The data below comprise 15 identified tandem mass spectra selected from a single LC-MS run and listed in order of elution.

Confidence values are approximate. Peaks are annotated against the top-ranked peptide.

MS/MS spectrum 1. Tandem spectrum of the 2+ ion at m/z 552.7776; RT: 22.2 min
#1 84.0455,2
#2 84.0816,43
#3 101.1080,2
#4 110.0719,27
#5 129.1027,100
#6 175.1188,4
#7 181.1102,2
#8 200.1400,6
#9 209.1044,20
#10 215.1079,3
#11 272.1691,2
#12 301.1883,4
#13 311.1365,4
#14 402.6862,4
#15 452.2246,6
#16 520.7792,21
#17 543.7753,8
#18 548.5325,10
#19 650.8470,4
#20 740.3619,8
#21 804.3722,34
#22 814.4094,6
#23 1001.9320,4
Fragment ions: 84.05 Imm-E-H2O | 84.08 Imm-K-NH3 | 101.11 a1 | 175.12 y1 | 200.14 b2 | 301.19 b3 | 402.69 y6^2 | 520.78 prec-CH4SO^2 | 543.78 prec-H2O^2 | 804.37 y6
Best candidate: KATPEQM(ox)QR [0.90]

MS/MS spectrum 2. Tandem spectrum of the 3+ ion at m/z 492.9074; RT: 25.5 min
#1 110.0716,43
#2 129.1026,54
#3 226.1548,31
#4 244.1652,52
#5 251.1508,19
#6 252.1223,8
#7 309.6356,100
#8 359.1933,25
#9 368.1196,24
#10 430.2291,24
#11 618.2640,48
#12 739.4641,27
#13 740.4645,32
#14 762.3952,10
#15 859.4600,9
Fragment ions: 110.07 Imm-H | 226.15 internal-KP | 251.15 b2 | 252.12 b4^2 | 309.64 b5^2 | 359.19 y3 | 368.12 internal-HDD | 430.23 y8^2 | 618.26 b5 | 762.40 y7 | 859.46 y8
Best candidate: HLHDDPSTSKPKD [0.90]

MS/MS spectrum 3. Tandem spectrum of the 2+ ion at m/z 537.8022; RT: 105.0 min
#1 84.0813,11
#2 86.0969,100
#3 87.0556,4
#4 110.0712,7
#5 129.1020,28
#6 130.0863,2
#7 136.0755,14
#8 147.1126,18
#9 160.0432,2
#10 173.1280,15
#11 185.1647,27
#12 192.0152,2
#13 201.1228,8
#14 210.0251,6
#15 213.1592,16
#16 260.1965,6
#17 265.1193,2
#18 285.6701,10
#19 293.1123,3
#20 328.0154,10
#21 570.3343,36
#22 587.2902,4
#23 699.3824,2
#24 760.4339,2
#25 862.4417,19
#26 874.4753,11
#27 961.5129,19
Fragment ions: 84.08 Imm-K-NH3 | 86.10 Imm-L/I | 87.06 Imm-N | 129.10 y1-H2O | 130.09 y1-NH3 | 147.11 y1 | 173.13 a2 | 201.12 b2 | 260.20 y2 | 760.43 y6 | 874.48 y7 | 961.51 y8
Best candidate: LSNNC(cam)LLLK [0.99]

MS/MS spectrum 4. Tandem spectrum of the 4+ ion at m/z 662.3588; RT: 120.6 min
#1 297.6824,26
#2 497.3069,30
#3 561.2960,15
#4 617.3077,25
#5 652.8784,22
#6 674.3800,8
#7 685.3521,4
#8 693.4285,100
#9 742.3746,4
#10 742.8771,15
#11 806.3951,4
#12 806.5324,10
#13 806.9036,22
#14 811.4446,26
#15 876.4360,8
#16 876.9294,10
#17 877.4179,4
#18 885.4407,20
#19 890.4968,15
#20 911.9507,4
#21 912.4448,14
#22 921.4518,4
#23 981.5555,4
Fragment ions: 297.68 b6^2 | 497.31 b5 | 561.30 y5 | 674.38 y6 | 685.35 y13^2 | 693.43 b7 | 742.37 y14^2 | 806.40 y16^2 | 811.44 y7 | 876.44 y18-H2O^2 | 876.93 y18-NH3^2 | 885.44 y18^2 | 911.95 y19-H2O^2 | 912.44 y19-NH3^2 | 981.56 y9
Best candidate: SAKPIPVIAGTGANSTAEAVHLTQNAK [0.90]

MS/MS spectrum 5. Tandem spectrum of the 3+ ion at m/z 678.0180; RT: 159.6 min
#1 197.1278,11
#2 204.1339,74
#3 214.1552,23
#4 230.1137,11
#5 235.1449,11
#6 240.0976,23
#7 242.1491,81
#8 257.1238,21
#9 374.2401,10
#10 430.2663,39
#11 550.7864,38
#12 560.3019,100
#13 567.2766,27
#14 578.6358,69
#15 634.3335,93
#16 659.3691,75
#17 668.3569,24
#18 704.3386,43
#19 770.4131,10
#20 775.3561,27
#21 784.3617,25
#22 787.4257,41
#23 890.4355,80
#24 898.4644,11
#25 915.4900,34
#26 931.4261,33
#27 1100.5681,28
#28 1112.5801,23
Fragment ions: 204.13 y2 | 214.16 a2 | 230.11 internal-TQ | 242.15 b2 | 257.12 internal-QQ | 374.24 y4 | 560.30 y6 | 659.37 y7 | 770.41 y8-NH3 | 775.36 b6 | 787.43 y8 | 898.46 y9-NH3 | 915.49 y9
Best candidate: LQQEFELTQQQVADAVGK [0.90]

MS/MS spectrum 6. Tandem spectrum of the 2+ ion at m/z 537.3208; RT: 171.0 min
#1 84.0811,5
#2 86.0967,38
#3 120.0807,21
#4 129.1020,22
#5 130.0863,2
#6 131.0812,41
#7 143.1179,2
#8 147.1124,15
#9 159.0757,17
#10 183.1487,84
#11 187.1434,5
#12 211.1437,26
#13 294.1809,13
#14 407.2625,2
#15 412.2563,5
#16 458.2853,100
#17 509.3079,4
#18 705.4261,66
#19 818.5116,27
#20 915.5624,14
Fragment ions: 84.08 Imm-K-NH3 | 86.10 Imm-L/I | 120.08 Imm-F | 129.10 y1-H2O | 130.09 y1-NH3 | 131.08 a2 | 147.11 y1 | 159.08 b2 | 183.15 internal-PI-CO | 211.14 internal-PI | 294.18 y2 | 407.26 y3 | 412.26 internal-IANI | 458.29 y8^2 | 509.31 internal-PIANI | 705.43 y6 | 818.51 y7 | 915.56 y8
Best candidate: SAPIANILFK [0.99]

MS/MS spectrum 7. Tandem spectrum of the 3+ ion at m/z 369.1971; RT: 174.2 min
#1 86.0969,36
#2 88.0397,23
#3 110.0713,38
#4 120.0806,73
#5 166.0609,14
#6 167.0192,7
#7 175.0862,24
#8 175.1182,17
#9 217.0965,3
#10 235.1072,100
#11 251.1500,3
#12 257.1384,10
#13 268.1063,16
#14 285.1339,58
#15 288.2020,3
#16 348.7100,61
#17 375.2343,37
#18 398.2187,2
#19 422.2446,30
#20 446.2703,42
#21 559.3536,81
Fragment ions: 86.10 Imm-L/I | 88.04 a1 | 110.07 Imm-H | 120.08 Imm-F | 175.12 y1 | 235.11 a2 | 251.15 internal-HL | 257.14 internal-FH-CO | 285.13 internal-FH | 288.20 y2 | 348.71 y6^2 | 375.23 y3 | 398.22 internal-FHL | 422.24 y7^2 | 446.27 y4 | 559.35 y5
Best candidate: DFFHLASLR [0.99]

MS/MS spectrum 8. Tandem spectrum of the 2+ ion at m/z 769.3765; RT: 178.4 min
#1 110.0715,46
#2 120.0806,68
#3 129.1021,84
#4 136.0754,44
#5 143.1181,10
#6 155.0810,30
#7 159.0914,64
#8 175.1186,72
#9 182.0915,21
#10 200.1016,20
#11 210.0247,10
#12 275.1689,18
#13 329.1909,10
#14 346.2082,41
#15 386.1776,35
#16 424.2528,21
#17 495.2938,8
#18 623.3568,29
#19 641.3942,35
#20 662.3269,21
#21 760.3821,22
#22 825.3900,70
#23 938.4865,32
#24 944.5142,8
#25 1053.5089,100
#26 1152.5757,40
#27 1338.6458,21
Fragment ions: 136.08 Imm-Y | 155.08 internal-PG | 159.09 Imm-W | 175.12 y1 | 182.09 b2-H2O | 200.10 b2 | 329.19 y3 | 386.18 b3 | 662.33 y6 | 760.38 prec-H2O^2 | 825.39 y7 | 938.49 y8 | 1053.51 y9 | 1152.58 y10 | 1338.65 y11
Best candidate: QAWVDLYTMTPGR [0.99]

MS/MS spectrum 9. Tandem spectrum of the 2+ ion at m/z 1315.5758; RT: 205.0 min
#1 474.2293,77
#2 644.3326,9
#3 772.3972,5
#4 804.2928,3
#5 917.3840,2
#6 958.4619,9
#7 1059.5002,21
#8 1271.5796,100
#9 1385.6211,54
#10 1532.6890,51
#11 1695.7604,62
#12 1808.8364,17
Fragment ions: 474.23 y4 | 644.33 y6 | 772.40 y7 | 804.29 b7-H2O | 958.46 y9 | 1059.50 y10 | 1271.58 y12 | 1385.62 y13 | 1532.69 y14 | 1695.76 y15 | 1808.84 y16
Best candidate: SFNGDDWLYFNPDTGEQGLPSDR [0.90]

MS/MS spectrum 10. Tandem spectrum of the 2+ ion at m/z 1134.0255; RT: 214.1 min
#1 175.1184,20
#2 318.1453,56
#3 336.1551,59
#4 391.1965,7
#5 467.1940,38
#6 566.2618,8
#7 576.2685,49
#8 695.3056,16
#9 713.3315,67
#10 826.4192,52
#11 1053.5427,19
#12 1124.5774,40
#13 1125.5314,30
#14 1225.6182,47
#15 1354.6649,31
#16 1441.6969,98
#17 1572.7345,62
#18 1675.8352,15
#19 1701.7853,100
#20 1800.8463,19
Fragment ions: 175.12 y1 | 318.15 b3-H2O | 336.16 b3 | 391.20 y3 | 467.19 b4 | 566.26 b5 | 576.27 y5 | 695.31 b6 | 713.33 y6 | 826.42 y7 | 1053.54 y9 | 1124.58 y10 | 1225.62 y11 | 1354.66 y12 | 1441.70 y13 | 1572.73 y14 | 1701.79 y15 | 1800.85 y16
Best candidate: STFMVEMSETANILHNATDR [0.99]

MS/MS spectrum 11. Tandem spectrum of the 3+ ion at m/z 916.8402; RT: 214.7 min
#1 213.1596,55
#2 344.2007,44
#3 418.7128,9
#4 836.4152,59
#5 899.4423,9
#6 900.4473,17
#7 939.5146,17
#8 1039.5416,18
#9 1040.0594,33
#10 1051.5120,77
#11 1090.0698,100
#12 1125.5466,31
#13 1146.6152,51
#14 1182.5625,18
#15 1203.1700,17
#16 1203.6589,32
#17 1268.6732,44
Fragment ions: 213.16 b2 | 344.20 b3 | 418.71 y7^2 | 836.42 y7 | 1039.54 y18^2 | 1090.07 y19^2 | 1146.62 y20^2 | 1203.17 y21^2 | 1268.67 y22^2
Best candidate: LVMLLTNSPSIRDVILFPHMRPQA [0.90]

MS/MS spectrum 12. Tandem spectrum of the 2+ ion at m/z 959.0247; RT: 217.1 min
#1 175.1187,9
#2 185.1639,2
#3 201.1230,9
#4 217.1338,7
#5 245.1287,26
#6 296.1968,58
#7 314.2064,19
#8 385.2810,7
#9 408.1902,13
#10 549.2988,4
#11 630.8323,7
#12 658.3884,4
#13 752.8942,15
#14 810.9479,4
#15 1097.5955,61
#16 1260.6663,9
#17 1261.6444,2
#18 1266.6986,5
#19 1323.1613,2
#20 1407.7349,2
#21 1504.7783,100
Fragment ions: 175.12 y1 | 201.12 b2 | 217.13 internal-PF-CO | 245.13 internal-PF | 296.20 b3-H2O | 314.21 b3 | 408.19 internal-PFY | 549.30 y9^2 | 630.83 y10^2 | 658.39 y5 | 752.89 y12^2 | 1097.60 y9 | 1260.67 y10 | 1407.73 y11 | 1504.78 y12
Best candidate: LSIVPFYPVQDQILER [0.99]

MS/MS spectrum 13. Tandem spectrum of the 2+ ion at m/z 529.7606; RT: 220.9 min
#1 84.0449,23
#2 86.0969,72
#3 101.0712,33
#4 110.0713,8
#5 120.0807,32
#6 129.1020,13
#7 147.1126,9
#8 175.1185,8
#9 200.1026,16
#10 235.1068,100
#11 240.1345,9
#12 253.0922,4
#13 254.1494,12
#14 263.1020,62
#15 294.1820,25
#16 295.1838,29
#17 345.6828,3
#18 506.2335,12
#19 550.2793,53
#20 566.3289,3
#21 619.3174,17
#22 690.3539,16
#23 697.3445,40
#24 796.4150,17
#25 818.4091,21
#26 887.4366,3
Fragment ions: 120.08 Imm-F | 175.12 y1 | 235.11 a2 | 263.10 b2 | 550.28 y4 | 697.34 y5 | 796.42 y6
Best candidate: DFVFPMFR [0.99]

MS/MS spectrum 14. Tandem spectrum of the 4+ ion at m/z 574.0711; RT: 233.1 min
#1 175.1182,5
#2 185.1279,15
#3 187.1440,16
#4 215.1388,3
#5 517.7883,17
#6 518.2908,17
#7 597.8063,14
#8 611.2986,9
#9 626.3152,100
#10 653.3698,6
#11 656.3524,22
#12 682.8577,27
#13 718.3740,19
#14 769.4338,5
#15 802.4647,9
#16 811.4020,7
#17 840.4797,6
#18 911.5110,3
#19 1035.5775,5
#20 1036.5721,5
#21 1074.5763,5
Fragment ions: 185.13 b2 | 656.35 y6 | 769.43 y7 | 840.48 y8 | 911.51 y9 | 1074.58 y10
Best candidate: AILASRPQPWVYAALGALMHK [0.90]

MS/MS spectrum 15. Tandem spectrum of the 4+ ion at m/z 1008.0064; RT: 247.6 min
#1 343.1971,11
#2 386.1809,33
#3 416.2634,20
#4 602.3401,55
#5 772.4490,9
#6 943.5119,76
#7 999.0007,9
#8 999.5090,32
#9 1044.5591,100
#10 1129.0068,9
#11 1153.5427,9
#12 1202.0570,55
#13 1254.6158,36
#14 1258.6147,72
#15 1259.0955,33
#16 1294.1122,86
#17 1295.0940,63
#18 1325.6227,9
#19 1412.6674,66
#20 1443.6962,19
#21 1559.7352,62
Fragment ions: 386.18 b3 | 416.26 y3 | 602.34 y4 | 772.45 y6 | 943.51 y8 | 1044.56 y9 | 1202.06 b21^2 | 1258.61 b22^2 | 1294.11 b23^2 | 1443.70 b26^2
Best candidate: AWQLPEQYRGANSNMHATEAFLALADVTGNGLWLQR [0.90]

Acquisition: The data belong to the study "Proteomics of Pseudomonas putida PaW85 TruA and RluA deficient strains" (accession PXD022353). Organism: Pseudomonas putida KT2440. Sample conditions: strain: PaW85 (KT2440 isogenic); material: whole cells; genotype: wild type; medium: M9 glucose + casamino acids; time: mid-log phase. Proteins were proteolysed with trypsin. Instrument of acquisition: LTQ Orbitrap XL.